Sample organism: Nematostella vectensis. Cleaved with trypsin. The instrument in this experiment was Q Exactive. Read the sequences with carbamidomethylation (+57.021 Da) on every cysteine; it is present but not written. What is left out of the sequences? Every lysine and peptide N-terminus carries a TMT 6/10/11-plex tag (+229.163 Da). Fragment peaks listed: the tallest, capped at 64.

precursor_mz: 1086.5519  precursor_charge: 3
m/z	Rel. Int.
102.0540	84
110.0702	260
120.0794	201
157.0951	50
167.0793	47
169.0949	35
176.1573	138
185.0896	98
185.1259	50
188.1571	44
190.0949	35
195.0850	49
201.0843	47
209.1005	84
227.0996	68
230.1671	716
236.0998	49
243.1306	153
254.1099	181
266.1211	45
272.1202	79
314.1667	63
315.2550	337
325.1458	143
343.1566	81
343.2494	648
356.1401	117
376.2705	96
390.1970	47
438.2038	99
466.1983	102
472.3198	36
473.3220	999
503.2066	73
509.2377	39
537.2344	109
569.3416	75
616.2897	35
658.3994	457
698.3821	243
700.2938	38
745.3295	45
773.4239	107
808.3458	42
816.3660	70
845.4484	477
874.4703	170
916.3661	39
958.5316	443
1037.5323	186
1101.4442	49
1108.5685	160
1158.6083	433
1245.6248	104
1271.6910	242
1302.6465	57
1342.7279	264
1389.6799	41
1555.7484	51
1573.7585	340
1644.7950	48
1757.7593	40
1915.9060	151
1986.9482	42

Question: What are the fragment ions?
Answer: E immonium at 102.05, H immonium at 110.07, F immonium at 120.08, int(PS-CO) at 157.10, int(PS-H2O) at 167.08, int(AP) at 169.09, int(PS) at 185.09, int(AL) at 185.13, int(GH) at 195.09, int(EA) at 201.08, int(HA) at 209.10, int(PE) at 227.10, intact tag at 230.17, int(LE) at 243.13, int(PSS-H2O) at 254.11, int(GHA) at 266.12, int(PSS) at 272.12, int(LEA) at 314.17, a1 at 315.26, int(APSS) at 343.16, b1 at 343.25, int(PEE) at 356.14, y1 at 376.27, int(EFL) at 390.20, int(PSSGH) at 466.20, y2 at 473.32, int(PEEF) at 503.21, int(PSSGHA) at 537.23, b3 at 569.34, int(PEEFL) at 616.29, y4 at 658.40, b4 at 698.38, int(PEEFLE) at 745.33, y5 at 773.42, b5 at 845.45, y6 at 874.47, b6 at 958.53, y7 at 1037.53, y8 at 1108.57, b8 at 1158.61, y9 at 1245.62, b9 at 1271.69, y10 at 1302.65, b10 at 1342.73, y11 at 1389.68, y13-H2O at 1555.75, y13 at 1573.76, y14 at 1644.80, y17 at 1915.91, y18 at 1986.95

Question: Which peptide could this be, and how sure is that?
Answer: LPEEFLEALAPSSAPSSGHAYTDGQPK
Probability: 99%

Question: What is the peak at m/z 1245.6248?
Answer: The signal at m/z 1245.6248 is annotated y9: the last 9 residues (HAYTDGQPK), charge 1+.

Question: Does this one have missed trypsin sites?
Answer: No site was missed.